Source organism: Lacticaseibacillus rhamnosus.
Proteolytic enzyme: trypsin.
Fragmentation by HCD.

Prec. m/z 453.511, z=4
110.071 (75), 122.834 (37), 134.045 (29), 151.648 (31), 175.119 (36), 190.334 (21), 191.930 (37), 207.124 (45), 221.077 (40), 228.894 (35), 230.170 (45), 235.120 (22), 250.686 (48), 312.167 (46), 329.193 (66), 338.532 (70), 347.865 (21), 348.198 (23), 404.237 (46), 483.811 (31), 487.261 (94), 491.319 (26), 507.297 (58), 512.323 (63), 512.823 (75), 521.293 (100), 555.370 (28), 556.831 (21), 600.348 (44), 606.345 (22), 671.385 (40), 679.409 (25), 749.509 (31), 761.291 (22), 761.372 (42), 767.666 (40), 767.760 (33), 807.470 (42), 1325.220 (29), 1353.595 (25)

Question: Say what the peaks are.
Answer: {"110.07": "immonium H", "175.12": "y1+", "230.17": "whole tag", "312.17": "y3-NH3+", "329.19": "y3+", "347.87": "b7+++", "348.20": "b7+++ M+1", "404.24": "b5++", "487.26": "y5+", "521.29": "b7++", "600.35": "y6+", "606.35": "b9++", "671.39": "y7+", "679.41": "b4+", "807.47": "b5+"}

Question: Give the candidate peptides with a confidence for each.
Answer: [TMT6plex]-LQAHQPHVAIGTPGR [very strong, 99%]

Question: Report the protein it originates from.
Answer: DEAD-box ATP-dependent RNA helicase CshB (cshB, A0AAP7FXW9), residues 119 to 133.

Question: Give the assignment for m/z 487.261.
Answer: m/z 487.261 is due to y5+, that is, the last 5 residues (GTPGR), charge 1+.

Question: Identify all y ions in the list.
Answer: y1, y3, y5, y6 and y7.

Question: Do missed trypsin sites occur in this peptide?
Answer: None present.